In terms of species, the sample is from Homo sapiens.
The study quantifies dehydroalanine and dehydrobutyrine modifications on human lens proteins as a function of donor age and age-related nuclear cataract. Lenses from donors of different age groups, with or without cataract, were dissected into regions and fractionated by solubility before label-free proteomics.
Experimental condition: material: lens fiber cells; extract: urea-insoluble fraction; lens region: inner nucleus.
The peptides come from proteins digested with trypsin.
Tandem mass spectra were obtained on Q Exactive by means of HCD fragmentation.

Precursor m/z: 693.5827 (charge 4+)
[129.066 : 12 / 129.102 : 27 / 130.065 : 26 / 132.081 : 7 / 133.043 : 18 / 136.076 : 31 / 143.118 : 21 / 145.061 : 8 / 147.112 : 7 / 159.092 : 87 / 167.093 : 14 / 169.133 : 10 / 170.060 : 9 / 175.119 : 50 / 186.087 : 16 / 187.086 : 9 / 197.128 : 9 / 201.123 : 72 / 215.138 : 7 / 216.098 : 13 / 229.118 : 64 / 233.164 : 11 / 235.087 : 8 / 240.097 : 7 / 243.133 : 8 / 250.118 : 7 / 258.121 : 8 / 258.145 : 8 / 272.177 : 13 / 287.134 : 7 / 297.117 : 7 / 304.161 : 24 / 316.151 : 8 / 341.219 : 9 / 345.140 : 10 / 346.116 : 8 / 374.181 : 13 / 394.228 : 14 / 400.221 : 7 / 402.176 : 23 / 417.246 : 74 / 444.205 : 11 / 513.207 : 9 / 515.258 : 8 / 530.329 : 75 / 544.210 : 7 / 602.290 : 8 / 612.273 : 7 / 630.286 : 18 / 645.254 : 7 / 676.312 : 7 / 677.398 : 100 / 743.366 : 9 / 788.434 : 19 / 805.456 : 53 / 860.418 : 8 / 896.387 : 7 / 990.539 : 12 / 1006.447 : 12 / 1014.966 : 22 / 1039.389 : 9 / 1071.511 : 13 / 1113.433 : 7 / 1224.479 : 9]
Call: VESGAWIGYEH(cam)TSFC(cam)GQQFILER [tentative]; alternatively VESGAWIGYE(cam)HTSFC(cam)GQQFILER [speculative]
Localization is not certain.
Peak annotations under the best match:
[129.066 : 12 internal GA / 129.102 : 27 unassigned / 130.065 : 26 unassigned / 132.081 : 7 unassigned / 133.043 : 18 immonium C(cam) / 136.076 : 31 immonium Y / 143.118 : 21 unassigned / 145.061 : 8 internal SG / 147.112 : 7 unassigned / 159.092 : 87 immonium W / 167.093 : 14 unassigned / 169.133 : 10 unassigned / 170.060 : 9 unassigned / 175.119 : 50 y1 / 186.087 : 16 internal GQ / 187.086 : 9 unassigned / 197.128 : 9 unassigned / 201.123 : 72 a2 / 215.138 : 7 internal LE-28 / 216.098 : 13 internal SGA / 229.118 : 64 b2 / 233.164 : 11 unassigned / 235.087 : 8 unassigned / 240.097 : 7 unassigned / 243.133 : 8 internal LE / 250.118 : 7 unassigned / 258.121 : 8 internal AW / 258.145 : 8 unassigned / 272.177 : 13 unassigned / 287.134 : 7 y2-17 / 297.117 : 7 unassigned / 304.161 : 24 y2 / 316.151 : 8 b3 / 341.219 : 9 unassigned / 345.140 : 10 internal ESGA / 346.116 : 8 internal C(cam)GQ / 374.181 : 13 unassigned / 394.228 : 14 y6-18^2 / 400.221 : 7 y3-17 / 402.176 : 23 internal SGAW / 417.246 : 74 y3 / 444.205 : 11 b5 / 513.207 : 9 unassigned / 515.258 : 8 unassigned / 530.329 : 75 y4 / 544.210 : 7 unassigned / 602.290 : 8 a6 / 612.273 : 7 b6-18 / 630.286 : 18 b6 / 645.254 : 7 unassigned / 676.312 : 7 unassigned / 677.398 : 100 y5 / 743.366 : 9 b7 / 788.434 : 19 y6-17 / 805.456 : 53 y6 / 860.418 : 8 unassigned / 896.387 : 7 unassigned / 990.539 : 12 y8 / 1006.447 : 12 y16-17^2 / 1014.966 : 22 y16^2 / 1039.389 : 9 unassigned / 1071.511 : 13 y17^2 / 1113.433 : 7 unassigned / 1224.479 : 9 unassigned]